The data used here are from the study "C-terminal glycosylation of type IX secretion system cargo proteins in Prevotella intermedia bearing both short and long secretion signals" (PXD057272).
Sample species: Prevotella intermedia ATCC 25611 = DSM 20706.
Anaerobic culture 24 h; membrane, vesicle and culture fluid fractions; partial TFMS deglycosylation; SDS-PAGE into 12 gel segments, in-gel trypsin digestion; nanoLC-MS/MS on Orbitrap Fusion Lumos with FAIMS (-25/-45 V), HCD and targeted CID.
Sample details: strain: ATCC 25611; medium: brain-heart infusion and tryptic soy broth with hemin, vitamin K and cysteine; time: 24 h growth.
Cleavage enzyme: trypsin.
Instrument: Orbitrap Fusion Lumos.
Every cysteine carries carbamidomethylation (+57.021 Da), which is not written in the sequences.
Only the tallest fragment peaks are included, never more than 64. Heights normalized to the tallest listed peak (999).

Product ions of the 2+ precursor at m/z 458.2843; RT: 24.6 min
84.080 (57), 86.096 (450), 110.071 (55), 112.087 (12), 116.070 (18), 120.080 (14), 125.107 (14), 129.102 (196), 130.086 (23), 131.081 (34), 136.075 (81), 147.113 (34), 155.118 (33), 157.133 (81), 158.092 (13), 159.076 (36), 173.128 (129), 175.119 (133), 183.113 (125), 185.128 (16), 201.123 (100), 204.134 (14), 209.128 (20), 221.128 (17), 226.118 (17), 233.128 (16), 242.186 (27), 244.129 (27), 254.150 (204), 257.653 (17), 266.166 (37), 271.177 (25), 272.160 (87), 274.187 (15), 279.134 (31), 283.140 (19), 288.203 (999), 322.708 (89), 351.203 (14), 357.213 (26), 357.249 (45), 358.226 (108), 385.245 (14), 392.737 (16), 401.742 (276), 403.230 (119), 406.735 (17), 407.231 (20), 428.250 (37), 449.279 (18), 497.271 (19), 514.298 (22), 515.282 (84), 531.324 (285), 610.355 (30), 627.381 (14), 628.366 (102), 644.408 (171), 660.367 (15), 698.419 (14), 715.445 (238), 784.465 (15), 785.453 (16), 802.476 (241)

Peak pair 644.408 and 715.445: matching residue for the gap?
For a gap of 71.037, the match is alanine (A), with residue mass 71.037.

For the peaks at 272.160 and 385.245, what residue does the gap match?
The spacing of 113.085 matches leucine or isoleucine (L/I), whose residue mass is 113.084.

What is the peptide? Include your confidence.
LSAIKDIR (confident, 99%)

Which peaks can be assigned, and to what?
175.119 -> y1; 288.203 -> y2; 403.230 -> y3; 531.324 -> y4; 266.166 -> y4++; 644.408 -> y5; 322.708 -> y5++; 715.445 -> y6; 358.226 -> y6++; 802.476 -> y7; 401.742 -> y7++; 201.123 -> b2; 272.160 -> b3; 385.245 -> b4; 628.366 -> b6; 158.092 -> y1-NH3; 271.177 -> y2-NH3; 514.298 -> y4-NH3; 257.653 -> y4-NH3++; 627.381 -> y5-NH3; 698.419 -> y6-NH3; 784.465 -> y7-H2O; 785.453 -> y7-NH3; 392.737 -> y7-H2O++; 183.113 -> b2-H2O; 254.150 -> b3-H2O; 610.355 -> b6-H2O; 173.128 -> a2; 357.249 -> a4; 449.279 -> p-H2O++; 131.081 -> internal-SA-CO; 157.133 -> internal-AI-CO; 159.076 -> internal-SA; 185.128 -> internal-AI; 242.186 -> internal-IK; 244.129 -> internal-KD; 357.213 -> internal-IKD; 428.250 -> internal-AIKD; 84.080 -> imm K-NH3; 86.096 -> imm L/I; 112.087 -> imm R-NH3

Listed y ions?
y1, y2, y3, y4, y5, y6 and y7.